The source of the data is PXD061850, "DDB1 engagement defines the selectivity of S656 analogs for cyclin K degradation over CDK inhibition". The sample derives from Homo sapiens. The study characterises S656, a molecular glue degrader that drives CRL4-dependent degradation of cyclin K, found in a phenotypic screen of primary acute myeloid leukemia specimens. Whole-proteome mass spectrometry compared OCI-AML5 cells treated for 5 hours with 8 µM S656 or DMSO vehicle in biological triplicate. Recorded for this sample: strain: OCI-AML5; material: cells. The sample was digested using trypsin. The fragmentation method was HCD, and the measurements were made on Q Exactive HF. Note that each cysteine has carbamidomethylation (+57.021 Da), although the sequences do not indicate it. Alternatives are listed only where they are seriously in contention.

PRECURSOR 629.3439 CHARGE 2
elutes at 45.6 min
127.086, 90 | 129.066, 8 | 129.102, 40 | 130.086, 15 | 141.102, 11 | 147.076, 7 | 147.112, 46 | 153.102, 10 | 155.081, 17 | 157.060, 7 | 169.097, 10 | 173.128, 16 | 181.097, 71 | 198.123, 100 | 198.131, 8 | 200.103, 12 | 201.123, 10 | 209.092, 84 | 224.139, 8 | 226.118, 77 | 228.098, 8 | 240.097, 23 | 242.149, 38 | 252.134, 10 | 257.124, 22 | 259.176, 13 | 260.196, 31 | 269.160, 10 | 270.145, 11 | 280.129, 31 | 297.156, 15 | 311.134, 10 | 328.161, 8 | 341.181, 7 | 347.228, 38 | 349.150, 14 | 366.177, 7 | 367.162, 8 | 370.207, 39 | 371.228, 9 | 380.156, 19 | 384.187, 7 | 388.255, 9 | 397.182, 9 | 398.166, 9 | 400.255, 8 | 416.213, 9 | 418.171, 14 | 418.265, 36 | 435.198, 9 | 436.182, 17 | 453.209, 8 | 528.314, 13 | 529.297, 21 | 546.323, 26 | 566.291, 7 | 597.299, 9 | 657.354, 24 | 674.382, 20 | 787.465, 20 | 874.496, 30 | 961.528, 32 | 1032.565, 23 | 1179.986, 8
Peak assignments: y1 +K = 147.112, y2 +L = 260.196, y3 +S = 347.228, y4 +A = 418.265, y5 +Q = 546.323, y6 +Q = 674.382, y7 +L = 787.465, y8 +S = 874.496, y9 +S = 961.528, y10 +A = 1032.565, b1 +[Delta:H(2)C(2)]-Q = 155.081, b2 +A = 226.118, b3 +A = 297.156, b4 +S = 384.187, y1-H2O = 129.102, y1-NH3 = 130.086, y4-H2O = 400.255, y5-H2O = 528.314, y5-NH3 = 529.297, y6-NH3 = 657.354, b2-NH3 = 209.092, b3-NH3 = 280.129, b4-H2O = 366.177, b4-NH3 = 367.162, b5-H2O = 453.209, b6-H2O = 566.291, a1 = 127.086, a2 = 198.123, a3 = 269.160, internal-SL-CO = 173.128, internal-QA = 200.103, internal-SL = 201.123, internal-LQ = 242.149, internal-QQ = 257.124, internal-QQA = 328.161, internal-LQQ = 370.207, internal-SSLQ = 416.213
Suggested sequence: [Delta:H(2)C(2)]-QAASSLQQASLK, 0.90
Monoisotopic mass: 1256.6725 Da
Precursor mass error: +0.6 ppm
Cleavages seen: 11 of 11
Protein: Stress-70 protein, mitochondrial (HSPA9, P38646)
Organism: Homo sapiens
Precursor neutral mass: 1256.673 Da